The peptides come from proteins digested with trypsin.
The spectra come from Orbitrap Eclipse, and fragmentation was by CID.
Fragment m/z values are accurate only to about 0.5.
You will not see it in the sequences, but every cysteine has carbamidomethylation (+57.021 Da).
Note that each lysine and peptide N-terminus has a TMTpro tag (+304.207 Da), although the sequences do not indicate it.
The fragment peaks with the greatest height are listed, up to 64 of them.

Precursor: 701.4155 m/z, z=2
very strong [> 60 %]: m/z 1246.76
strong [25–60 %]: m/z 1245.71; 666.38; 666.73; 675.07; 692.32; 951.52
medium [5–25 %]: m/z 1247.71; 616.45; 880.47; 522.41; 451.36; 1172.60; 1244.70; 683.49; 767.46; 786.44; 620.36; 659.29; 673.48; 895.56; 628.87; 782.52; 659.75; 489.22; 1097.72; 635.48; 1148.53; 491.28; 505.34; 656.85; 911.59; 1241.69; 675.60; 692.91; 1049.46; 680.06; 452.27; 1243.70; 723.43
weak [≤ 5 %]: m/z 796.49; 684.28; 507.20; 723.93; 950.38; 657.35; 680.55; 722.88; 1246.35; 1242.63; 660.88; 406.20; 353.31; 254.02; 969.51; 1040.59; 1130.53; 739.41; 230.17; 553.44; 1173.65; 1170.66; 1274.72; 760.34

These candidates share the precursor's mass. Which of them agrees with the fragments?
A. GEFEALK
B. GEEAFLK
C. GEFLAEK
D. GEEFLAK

D, GEEFLAK.

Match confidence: 99%
Fragment annotation:
y1: 451.36
y2: 522.41
y3: 635.48
y4: 782.52
y5: 911.59
y6: 1040.59
b2: 491.28
b3: 620.36
b4: 767.46
b5: 880.47
b6: 951.52
y2-NH3: 505.34
a4: 739.41
precursor-H2O++: 692.32
y1 iso1: 452.27